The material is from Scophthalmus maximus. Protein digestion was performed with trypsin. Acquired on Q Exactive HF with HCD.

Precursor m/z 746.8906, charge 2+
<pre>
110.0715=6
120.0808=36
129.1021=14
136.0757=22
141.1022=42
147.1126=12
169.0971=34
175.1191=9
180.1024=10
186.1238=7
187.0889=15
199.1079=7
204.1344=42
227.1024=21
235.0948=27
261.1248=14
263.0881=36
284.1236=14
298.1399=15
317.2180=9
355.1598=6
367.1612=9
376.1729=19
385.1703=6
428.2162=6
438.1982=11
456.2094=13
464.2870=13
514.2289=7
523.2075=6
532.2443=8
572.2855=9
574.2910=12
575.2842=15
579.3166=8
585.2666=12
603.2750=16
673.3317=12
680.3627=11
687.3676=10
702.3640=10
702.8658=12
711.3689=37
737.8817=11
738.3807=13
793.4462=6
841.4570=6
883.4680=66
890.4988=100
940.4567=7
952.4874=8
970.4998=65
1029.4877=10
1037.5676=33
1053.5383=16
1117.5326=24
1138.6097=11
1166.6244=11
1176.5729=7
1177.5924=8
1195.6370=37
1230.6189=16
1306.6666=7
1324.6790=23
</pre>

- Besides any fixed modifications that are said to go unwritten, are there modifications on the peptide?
  No modifications to list.

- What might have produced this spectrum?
  APEGTFPLTDFIGK - almost certain, 99%

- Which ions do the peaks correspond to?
  890.4988 -> y8 | 204.1344 -> y2 | 141.1022 -> a2 | 711.3689 -> y13++ | 1195.6370 -> y11 | 120.0808 -> F immonium | 169.0971 -> b2 | 1037.5676 -> y9 | 1324.6790 -> y12 | 227.1024 -> internal-PE | 603.2750 -> b6 | 575.2842 -> a6 | 298.1399 -> b3 | 284.1236 -> internal-PEG | 129.1021 -> y1-H2O | 456.2094 -> b5 | 738.3807 -> p-NH3++ | 464.2870 -> y4 | 702.8658 -> y13-H2O++ isotope | 585.2666 -> b6-H2O | 147.1126 -> y1 | 574.2910 -> internal-PLTDF | 1138.6097 -> y10 | 737.8817 -> p-H2O++ | 438.1982 -> b5-H2O | 680.3627 -> y6 | 702.3640 -> y13-H2O++ | 1029.4877 -> b10 | 687.3676 -> internal-PLTDFI | 317.2180 -> y3 | 532.2443 -> internal-PEGTF | 579.3166 -> y5 | 1306.6666 -> y12-H2O | 199.1079 -> internal-PE-CO | 186.1238 -> y2-H2O | 385.1703 -> internal-PEGT | 355.1598 -> b4 | 428.2162 -> a5 | 793.4462 -> y7
Further peaks fit a co-eluting peptide: MMLM(+15.99)SPLTSYFR, charge 2, m/z 746.85; its peaks: 175.1191 -> y1 | 263.0881 -> b2 | 376.1729 -> b3 | 523.2075 -> b4 | 572.2855 -> y4 | 673.3317 -> y5 | 883.4680 -> y7 | 970.4998 -> y8 | 1117.5326 -> y9 | 1230.6189 -> y10